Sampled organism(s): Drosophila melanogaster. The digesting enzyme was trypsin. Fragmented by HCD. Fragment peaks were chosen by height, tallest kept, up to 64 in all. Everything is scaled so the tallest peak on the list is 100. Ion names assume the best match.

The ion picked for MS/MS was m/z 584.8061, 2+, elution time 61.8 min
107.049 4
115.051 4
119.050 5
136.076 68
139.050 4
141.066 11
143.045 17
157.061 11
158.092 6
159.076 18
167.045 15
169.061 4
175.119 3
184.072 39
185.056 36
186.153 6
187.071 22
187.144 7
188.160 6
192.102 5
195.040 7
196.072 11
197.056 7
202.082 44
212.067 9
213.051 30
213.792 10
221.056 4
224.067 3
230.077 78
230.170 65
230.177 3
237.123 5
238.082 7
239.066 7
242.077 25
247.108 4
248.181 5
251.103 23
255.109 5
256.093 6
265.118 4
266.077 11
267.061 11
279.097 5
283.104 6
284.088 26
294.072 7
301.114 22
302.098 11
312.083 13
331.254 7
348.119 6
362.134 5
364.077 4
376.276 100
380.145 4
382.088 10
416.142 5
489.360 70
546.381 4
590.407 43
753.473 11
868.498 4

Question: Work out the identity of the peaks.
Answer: y1 +K[TMT6plex] = 376.28 | y2 +L = 489.36 | y3 +T = 590.41 | y4 +Y = 753.47 | y5 +D = 868.50 | b2 +ND = 230.08 | b3 +A = 301.11 | b4 +D = 416.14 | b2-H2O = 212.07 | b2-NH3 = 213.05 | b3-H2O = 283.10 | b3-NH3 = 284.09 | a2 = 202.08 | internal DA-CO = 159.08 | internal DA = 187.07 | internal YT-CO = 237.12 | internal YT-H2O = 247.11 | internal DY-CO = 251.10 | internal YT = 265.12 | internal DY = 279.10 | internal DAD = 302.10 | internal DYT-H2O = 362.13 | internal DYT = 380.15 | imm(Y) = 136.08 | whole tag = 230.17

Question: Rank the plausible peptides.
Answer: NDADYTLK[TMT6plex]
Assignment confidence: 99%